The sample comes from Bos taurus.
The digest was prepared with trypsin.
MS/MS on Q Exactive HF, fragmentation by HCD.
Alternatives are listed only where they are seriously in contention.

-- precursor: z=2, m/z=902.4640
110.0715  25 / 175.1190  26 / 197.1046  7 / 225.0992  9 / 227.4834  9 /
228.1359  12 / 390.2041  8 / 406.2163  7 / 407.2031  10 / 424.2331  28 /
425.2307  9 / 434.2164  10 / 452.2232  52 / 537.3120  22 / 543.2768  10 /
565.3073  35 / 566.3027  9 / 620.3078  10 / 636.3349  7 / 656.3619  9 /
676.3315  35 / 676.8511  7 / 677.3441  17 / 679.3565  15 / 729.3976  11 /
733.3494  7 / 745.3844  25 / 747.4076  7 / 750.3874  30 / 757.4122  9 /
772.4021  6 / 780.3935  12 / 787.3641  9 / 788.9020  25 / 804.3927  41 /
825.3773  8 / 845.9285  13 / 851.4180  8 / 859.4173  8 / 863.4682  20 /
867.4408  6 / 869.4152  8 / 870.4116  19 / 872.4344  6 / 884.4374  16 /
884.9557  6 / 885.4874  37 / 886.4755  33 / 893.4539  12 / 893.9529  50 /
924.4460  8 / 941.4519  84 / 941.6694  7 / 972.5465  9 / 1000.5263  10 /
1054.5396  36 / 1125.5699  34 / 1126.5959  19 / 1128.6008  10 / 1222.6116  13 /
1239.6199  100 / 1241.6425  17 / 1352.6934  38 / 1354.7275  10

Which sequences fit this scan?
LNSHINALHQGTQTNR
Probability: 0.99

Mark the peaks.
175.12 y1 | 390.20 y3 | 676.33 y6 | 804.39 y7 | 941.45 y8 | 1054.54 y9 | 1125.57 y10 | 1239.62 y11 | 620.31 y11^2 | 1352.69 y12 | 676.85 y12^2 | 745.38 y13^2 | 788.90 y14^2 | 845.93 y15^2 | 228.14 b2 | 452.22 b4 | 565.31 b5 | 679.36 b6 | 750.39 b7 | 863.47 b8 | 1000.53 b9 | 1128.60 b10 | 787.36 y7-NH3 | 924.45 y8-NH3 | 1222.61 y11-NH3 | 780.39 y14-NH3^2 | 434.22 b4-H2O | 733.35 b7-NH3 | 537.31 a5 | 893.45 precursor-H2O^2 | 893.95 precursor-NH3^2 | 197.10 internal-SH-CO | 225.10 internal-SH | 110.07 Imm-H

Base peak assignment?
m/z 1239.6199 is due to y11, that is, the last 11 residues (NALHQGTQTNR), charge 1+.

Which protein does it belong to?
Glucose-6-phosphate 1-dehydrogenase (G6PD, A0AAA9SCJ6), residues 191 to 206; the same sequence is also encoded elsewhere (other genes: 1).